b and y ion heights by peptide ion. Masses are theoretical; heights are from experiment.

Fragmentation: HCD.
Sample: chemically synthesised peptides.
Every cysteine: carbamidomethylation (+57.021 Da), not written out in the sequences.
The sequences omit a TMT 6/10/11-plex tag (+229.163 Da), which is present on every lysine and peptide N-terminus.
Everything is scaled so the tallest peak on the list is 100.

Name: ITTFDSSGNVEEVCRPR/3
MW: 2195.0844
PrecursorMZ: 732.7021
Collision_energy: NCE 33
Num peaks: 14
175.119 14 y1
272.172 43 y2
343.254 43 b1
344.190 29 y5++
408.711 29 y6++
444.302 14 b2
545.350 29 b3
692.418 14 b4
695.331 100 y12++
807.445 71 b5
894.477 14 b6
927.426 14 y16++
1038.531 14 b8
1152.573 14 b9

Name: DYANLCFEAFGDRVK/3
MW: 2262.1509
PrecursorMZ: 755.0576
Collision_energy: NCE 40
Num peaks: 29
316.226 28 y3++
345.197 70 b1
376.276 64 y1
402.250 4 y5++
475.344 25 y2
475.785 4 y6++
508.260 36 b2
511.303 27 y7++
575.825 4 y8++
579.298 39 b3
631.445 22 y3
693.341 100 b4
785.916 5 y11++
803.494 11 y5
806.425 48 b5
842.938 7 y12++
878.456 7 y13++
894.914 5 b13++
950.562 11 y6
959.988 8 y14++
966.455 29 b6
1021.599 20 y7
1113.524 7 b7
1150.642 17 y8
1242.566 11 b8
1297.710 18 y9
1313.603 7 b9
1457.741 19 y10
1570.825 4 y11

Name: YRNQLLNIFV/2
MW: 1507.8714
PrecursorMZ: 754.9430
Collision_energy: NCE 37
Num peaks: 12
265.155 9 y2
452.764 10 b5++
509.306 18 b6++
566.327 100 b7++
622.869 15 b8++
663.378 1 b3
696.404 6 b9++
791.436 2 b4
904.520 3 b5
1017.604 4 b6
1131.647 19 b7
1244.731 2 b8

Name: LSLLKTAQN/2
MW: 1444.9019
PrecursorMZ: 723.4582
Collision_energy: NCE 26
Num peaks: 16
261.119 4 y2
343.254 22 b1
430.286 7 b2
507.360 17 b5++
543.370 9 b3
557.884 15 b6++
593.402 36 b7++
656.454 13 b4
657.431 100 b8++
790.462 13 y5
903.546 10 y6
1013.712 5 b5
1016.630 5 y7
1103.662 26 y8
1114.760 4 b6
1185.797 6 b7

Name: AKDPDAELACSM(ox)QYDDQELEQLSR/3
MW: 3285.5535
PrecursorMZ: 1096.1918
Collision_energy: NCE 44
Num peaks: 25
175.119 20 y1
262.151 9 y2
301.207 8 b1
329.736 5 b2++
375.235 7 y3
387.250 100 b3++
493.290 69 b5++
503.294 18 y4
528.808 18 b6++
593.329 51 b7++
632.336 7 y5
649.871 14 b8++
658.465 7 b2
685.390 13 b9++
745.420 16 y6
773.492 42 b3
874.463 7 y7
1002.521 23 y8
1056.609 5 b6
1117.548 17 y9
1185.652 14 b7
1232.575 6 y10
1298.736 3 b8
1369.773 2 b9
1395.639 5 y11

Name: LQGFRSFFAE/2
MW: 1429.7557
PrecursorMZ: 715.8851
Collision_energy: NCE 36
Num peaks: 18
148.060 42 y1
219.098 55 y2
343.254 100 b1
366.166 15 y3
416.256 55 b5++
459.772 26 b6++
471.313 53 b2
528.334 29 b3
533.306 36 b7++
606.840 72 b8++
642.359 60 b9++
675.403 33 b4
756.367 10 y6
903.436 5 y7
960.457 31 y8
1065.604 4 b7
1088.516 46 y9
1212.673 4 b8

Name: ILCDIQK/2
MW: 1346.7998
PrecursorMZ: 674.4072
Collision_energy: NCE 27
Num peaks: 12
343.254 100 b1
376.276 38 y1
456.338 43 b2
504.334 25 y2
616.369 15 b3
617.418 93 y3
731.396 89 b4
732.445 17 y4
844.480 13 b5
892.476 28 y5
972.539 12 b6
1005.560 48 y6